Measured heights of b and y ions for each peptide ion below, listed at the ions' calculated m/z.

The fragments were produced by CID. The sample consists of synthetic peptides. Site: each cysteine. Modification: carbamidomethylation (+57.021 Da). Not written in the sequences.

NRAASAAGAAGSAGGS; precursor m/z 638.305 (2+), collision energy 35
220.09 31 y3
271.15 109 b2
291.13 156 y4
342.19 31 b3
378.16 172 y5
385.70 94 b9++
413.23 265 b4
421.22 47 b10++
435.18 421 y6
449.73 172 b11++
493.24 140 b12++
500.26 250 b5
506.22 749 y7
528.76 265 b13++
557.27 624 b14++
571.29 593 b6
577.26 843 y8
581.28 297 y15++
585.78 609 b15++
642.33 47 b7
699.35 94 b8
705.32 187 y10
770.39 999 b9
776.35 140 y11
841.43 859 b10
863.39 281 y12
898.45 250 b11
934.42 16 y13
985.48 375 b12
1005.46 78 y14
1056.52 234 b13
1113.54 62 b14

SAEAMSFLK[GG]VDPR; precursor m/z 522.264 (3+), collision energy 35
159.08 60 b2
175.12 40 y1
243.64 20 y4++
272.17 999 y2
288.12 60 b3
359.16 50 b4
364.71 110 y5++
387.20 70 y3
421.25 30 y6++
486.27 170 y4
490.20 120 b5
494.78 50 y7++
538.30 80 y8++
540.26 110 b9++
577.23 30 b6
589.80 110 b10++
603.82 100 y9++
639.34 210 y10++
647.31 470 b11++
695.84 30 b12++
703.86 619 y11++
724.30 30 b7
728.40 30 y5
739.38 40 y12++
837.38 60 b8
841.49 10 y6
1079.52 20 b9

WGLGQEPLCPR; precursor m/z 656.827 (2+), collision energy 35
244.11 120 b2
272.17 150 y2
357.19 90 b3
386.19 30 y6++
414.21 80 b4
432.20 140 y3
450.22 70 y7++
478.73 20 y8++
535.28 180 y9++
542.27 150 b5
545.29 70 y4
563.79 120 y10++
642.34 999 y5
671.31 110 b6
768.37 40 b7
771.38 420 y6
881.45 80 b8
899.44 140 y7
956.46 450 y8
1041.48 140 b9
1069.55 60 y9
1126.57 40 y10
1138.54 20 b10

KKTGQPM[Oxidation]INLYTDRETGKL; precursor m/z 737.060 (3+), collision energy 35
257.20 50 b2
352.21 100 y6++
358.24 50 b3
418.27 50 y4
450.75 25 b8++
507.77 50 b9++
541.78 50 y9++
543.32 175 b5
547.31 75 y5
564.32 100 b10++
598.32 50 y10++
640.38 50 b6
645.85 250 b11++
655.34 75 y11++
696.37 75 b12++
703.41 175 y6
711.88 50 y12++
753.88 125 b13++
818.44 75 y7
831.94 25 b14++
833.93 450 y14++
896.46 225 b15++
897.96 25 y15++
900.50 50 b8
919.48 225 y8
926.47 125 y16++
946.98 150 b16++
975.49 225 b17++
976.99 999 y17++
1014.54 50 b9
1039.54 175 b18++
1041.04 275 y18++
1082.55 200 y9
1127.62 25 b10
1195.63 50 y10
1309.67 25 y11

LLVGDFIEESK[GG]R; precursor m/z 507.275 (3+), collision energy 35
175.12 20 y1
227.18 410 b2
326.24 40 b3
381.69 20 y5++
417.26 30 y2
438.23 10 y6++
511.77 10 y7++
569.28 30 y8++
597.79 709 y9++
633.33 90 y4
647.33 999 y10++
703.87 370 y11++
758.44 30 b7
762.37 110 y5
875.46 20 y6
887.49 10 b8

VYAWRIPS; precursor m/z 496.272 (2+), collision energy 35
203.10 150 y2
236.65 40 y4++
263.14 310 b2
316.19 20 y3
334.18 120 b3
365.21 60 y6++
395.22 10 b6++
443.75 130 b7++
446.74 60 y7++
472.29 100 y4
520.26 30 b4
658.37 250 y5
676.36 40 b5
729.40 999 y6
789.44 340 b6
892.47 40 y7

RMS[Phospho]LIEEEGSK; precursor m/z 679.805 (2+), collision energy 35
234.14 70 y2
275.13 30 y5++
288.15 689 b2
291.17 719 y3
339.65 100 y6++
341.16 80 b5++
396.19 20 y7++
405.68 90 b6++
420.21 819 y4
452.73 80 y8++
455.15 70 b3
470.20 539 b7++
534.73 120 b8++
536.23 50 y9++
549.25 969 y5
563.24 170 b9++
568.23 200 b4
601.75 330 y10++
606.75 170 b10++
791.38 390 y7
810.36 480 b6
904.46 999 y8
939.40 460 b7
1068.44 470 b8
1071.46 410 y9
1125.46 100 b9
1202.50 70 y10
1212.50 180 b10

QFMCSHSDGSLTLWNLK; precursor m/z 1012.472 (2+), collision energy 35
374.24 250 y3
560.32 562 y4
673.40 250 y5
685.86 62 y12++
729.37 125 y13++
774.45 562 y6
791.30 125 b6
809.39 312 y14++
874.91 500 y15++
878.33 187 b7
882.88 125 b15++
887.53 187 y7
939.42 250 b16++
948.44 312 y16++
974.57 125 y8
993.36 250 b8
1031.59 999 y9
1146.62 437 y10
1233.65 874 y11
1250.49 125 b11
1351.54 125 b12
1370.71 250 y12
1457.74 187 y13
1464.62 187 b13
1617.77 62 y14
1650.70 125 b14
1748.81 125 y15